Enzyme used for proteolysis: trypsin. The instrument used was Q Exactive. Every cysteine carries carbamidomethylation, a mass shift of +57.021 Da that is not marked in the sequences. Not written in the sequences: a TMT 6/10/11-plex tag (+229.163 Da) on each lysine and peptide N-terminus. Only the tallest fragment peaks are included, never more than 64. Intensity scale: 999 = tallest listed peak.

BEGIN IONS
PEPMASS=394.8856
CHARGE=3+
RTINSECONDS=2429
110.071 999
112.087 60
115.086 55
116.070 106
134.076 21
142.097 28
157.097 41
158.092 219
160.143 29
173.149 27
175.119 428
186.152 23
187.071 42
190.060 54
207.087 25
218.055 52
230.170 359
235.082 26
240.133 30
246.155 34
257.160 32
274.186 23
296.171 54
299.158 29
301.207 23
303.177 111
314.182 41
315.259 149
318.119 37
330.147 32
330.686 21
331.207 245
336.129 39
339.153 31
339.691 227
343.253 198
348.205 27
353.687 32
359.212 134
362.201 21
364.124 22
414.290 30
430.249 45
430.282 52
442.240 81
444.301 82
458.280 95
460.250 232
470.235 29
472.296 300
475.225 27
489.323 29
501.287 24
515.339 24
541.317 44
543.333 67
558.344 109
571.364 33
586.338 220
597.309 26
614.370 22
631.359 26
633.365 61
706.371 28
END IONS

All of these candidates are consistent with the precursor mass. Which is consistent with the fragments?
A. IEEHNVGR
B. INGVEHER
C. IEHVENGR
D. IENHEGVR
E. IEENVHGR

Candidate D: IENHEGVR.

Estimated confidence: almost certain, 99%
Peak annotations:
110.071  imm H
112.087  imm R-17
157.097  internal GV
158.092  y1-17
175.119  y1
187.071  internal EG
230.170  whole tag
257.160  y2-17
274.186  y2
299.158  y5(2+)
314.182  y3-17
315.259  a1
331.207  y3
343.253  b1
353.687  b4-17(2+)
362.201  b4(2+)
442.240  y4-18
444.301  a2
460.250  y4
472.296  b2
558.344  a3
586.338  b3
597.309  y5
706.371  b4-17